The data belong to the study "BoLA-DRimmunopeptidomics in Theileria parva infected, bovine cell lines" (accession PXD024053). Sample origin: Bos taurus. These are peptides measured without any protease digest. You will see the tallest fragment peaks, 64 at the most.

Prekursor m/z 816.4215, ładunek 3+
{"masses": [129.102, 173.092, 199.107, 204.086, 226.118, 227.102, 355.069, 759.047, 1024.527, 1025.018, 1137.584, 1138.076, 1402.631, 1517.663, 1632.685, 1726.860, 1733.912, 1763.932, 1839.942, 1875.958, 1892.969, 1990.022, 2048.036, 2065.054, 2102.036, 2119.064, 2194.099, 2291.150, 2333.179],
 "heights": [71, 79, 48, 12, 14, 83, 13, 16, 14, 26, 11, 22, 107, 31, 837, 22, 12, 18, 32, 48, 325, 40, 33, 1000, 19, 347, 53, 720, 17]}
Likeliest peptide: GVPEPQITWFKNNHKIQQEPG (90%)
Modified residues: none; Formula: C111H167N31O32; Precursor mass error: +1.4 ppm; Matched intensity: 53%; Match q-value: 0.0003; Source protein: Vascular endothelial growth factor receptor 1 (FLT1, A0AAA9SN20); Position in protein: 817-837; Protein's organism: Bos taurus; Residues whose order the peaks leave open: G1-V2, P5-Q6, T8-E19, P20-G21
Fragment ions:
y2 173.092
y14 1726.860
y15 1839.942
y17 2065.054
y18 2194.099
y19 2291.150
b19^2+ 1138.076
y17-17 2048.036
a2 129.102
internal-PE-28 199.107
internal-PQ 226.118
internal-PE 227.102